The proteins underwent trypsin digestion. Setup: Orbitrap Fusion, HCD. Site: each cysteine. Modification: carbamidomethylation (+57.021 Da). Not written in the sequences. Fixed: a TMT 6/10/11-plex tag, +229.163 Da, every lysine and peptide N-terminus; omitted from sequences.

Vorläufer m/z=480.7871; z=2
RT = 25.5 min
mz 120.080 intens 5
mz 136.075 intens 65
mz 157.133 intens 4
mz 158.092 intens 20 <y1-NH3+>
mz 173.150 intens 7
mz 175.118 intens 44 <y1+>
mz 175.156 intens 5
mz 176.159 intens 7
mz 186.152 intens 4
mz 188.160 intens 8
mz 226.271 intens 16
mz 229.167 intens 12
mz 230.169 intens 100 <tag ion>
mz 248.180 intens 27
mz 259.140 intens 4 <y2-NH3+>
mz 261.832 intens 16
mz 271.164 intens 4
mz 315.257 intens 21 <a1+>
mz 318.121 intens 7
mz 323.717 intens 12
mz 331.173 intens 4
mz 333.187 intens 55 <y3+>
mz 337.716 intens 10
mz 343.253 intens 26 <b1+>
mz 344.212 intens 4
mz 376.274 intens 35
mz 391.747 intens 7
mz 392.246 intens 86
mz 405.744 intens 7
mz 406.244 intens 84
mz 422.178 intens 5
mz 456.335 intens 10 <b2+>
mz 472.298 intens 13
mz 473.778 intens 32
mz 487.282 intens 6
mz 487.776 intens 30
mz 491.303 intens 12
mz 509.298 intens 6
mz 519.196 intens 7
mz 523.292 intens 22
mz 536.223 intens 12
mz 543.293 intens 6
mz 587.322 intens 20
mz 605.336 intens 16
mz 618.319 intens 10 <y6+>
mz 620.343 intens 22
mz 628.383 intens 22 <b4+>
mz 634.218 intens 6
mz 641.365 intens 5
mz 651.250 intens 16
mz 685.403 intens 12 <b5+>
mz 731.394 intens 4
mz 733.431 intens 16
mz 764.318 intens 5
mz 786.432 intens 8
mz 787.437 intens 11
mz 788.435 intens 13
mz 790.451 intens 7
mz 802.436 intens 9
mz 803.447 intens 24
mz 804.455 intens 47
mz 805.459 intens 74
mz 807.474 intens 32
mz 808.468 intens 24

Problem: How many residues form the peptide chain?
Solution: It has 7 residues.

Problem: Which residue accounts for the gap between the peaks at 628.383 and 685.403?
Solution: Gap 57.020: glycine (G), residue mass 57.021.

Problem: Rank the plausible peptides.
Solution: IIGDGTR, high

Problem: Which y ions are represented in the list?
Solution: y1, y3 and y6.